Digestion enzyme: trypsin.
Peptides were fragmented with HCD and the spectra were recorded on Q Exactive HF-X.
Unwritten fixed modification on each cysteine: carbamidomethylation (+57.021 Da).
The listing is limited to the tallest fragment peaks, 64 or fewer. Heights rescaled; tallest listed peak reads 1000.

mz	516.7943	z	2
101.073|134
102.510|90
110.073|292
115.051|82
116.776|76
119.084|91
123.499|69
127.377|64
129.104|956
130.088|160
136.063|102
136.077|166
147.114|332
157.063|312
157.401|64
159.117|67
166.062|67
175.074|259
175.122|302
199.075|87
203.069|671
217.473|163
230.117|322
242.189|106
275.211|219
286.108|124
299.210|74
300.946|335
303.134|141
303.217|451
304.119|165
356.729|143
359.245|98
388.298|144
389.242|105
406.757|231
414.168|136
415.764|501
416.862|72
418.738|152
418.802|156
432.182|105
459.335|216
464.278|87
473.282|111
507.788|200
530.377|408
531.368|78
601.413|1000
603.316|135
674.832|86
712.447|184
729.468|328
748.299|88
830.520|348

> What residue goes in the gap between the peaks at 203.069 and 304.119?
Difference 101.050, in line with threonine (T) (residue mass 101.048).

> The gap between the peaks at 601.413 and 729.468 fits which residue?
A difference of 128.055 is observed; it matches glutamine (Q), residue mass 128.059.

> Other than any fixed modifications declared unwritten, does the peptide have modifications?
No.

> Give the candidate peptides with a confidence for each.
SDTQAAALKK
Match probability: 0.99

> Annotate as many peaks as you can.
* 601.413 = y6
* 129.104 = y1-H2O
* 203.069 = b2
* 415.764 = y8 2+
* 530.377 = y5
* 830.520 = y8
* 147.114 = y1
* 729.468 = y7
* 230.117 = internal-TQ
* 175.074 = a2
* 406.757 = y8-H2O 2+
* 275.211 = y2
* 459.335 = y4
* 507.788 = precursor-H2O 2+
* 712.447 = y7-NH3
* 304.119 = b3
* 130.088 = y1-NH3
* 388.298 = y3
* 356.729 = y7-NH3 2+
* 414.168 = b4-H2O
* 101.073 = imm(Q)
* 286.108 = b3-H2O
* 473.282 = y9 2+
* 242.189 = internal-LK
* 432.182 = b4
* 464.278 = y9-H2O 2+

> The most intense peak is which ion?
m/z 601.413 is y6: the last 6 residues (AAALKK), charge 1+.